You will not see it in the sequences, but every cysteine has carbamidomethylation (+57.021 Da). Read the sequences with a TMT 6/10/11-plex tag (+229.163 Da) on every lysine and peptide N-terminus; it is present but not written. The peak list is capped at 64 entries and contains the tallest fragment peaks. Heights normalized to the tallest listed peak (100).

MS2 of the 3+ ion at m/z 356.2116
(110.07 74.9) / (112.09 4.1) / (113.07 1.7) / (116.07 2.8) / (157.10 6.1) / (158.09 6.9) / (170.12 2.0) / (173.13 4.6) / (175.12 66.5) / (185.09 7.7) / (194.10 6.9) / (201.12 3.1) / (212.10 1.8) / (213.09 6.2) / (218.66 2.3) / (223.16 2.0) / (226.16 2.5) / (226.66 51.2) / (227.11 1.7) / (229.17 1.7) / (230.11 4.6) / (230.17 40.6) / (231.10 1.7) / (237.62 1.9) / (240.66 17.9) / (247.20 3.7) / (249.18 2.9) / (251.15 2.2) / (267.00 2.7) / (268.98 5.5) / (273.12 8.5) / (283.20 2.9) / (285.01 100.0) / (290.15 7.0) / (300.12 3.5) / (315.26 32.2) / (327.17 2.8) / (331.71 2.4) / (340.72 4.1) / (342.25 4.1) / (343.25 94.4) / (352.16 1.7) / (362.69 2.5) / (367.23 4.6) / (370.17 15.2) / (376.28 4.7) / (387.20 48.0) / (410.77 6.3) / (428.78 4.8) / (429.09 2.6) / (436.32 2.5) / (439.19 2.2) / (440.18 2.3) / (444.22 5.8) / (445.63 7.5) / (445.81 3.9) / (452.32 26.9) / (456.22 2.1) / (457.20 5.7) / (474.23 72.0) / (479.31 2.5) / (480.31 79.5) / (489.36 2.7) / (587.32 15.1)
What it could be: {"LHISPDR": "secure"}
PTMs: only the fixed ones
Theoretical neutral mass: 1065.6134 Da
Bonds covered: 6 of 6
Precursor neutral mass: 1065.613 Da
Order taken from the database: none
Labelled peaks:
b1	343.25
b2	480.31
H immonium	110.07
y4	474.23
y1	175.12
y3	387.20
tag ion	230.17
a1	315.26
a2	452.32
b2++	240.66
y3-NH3	370.17
y5	587.32
y2-NH3	273.12
internal SP	185.09
y2	290.15
y3++	194.10
y1-NH3	158.09
internal PD	213.09
internal SP-CO	157.10
y4-NH3	457.20
internal IS-CO	173.13
R-NH3 immonium	112.09
b4++	340.72
internal SPD	300.12
internal IS	201.12
y6++	362.69
b4-H2O++	331.71
internal HI	251.15
y4-H2O	456.22
internal HI-CO	223.16
y4++	237.62

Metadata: This one is from Rattus norvegicus. Sample details: strain: INS-1E; material: cell lysate; medium: Krebs-Ringer bicarbonate HEPES buffer; multiplexed conditions: high glucose 16.7 mM and low glucose 2.5 mM at 5, 30 and 60 min. Proteolysis: trypsin. Acquisition instrument: LTQ Orbitrap Elite.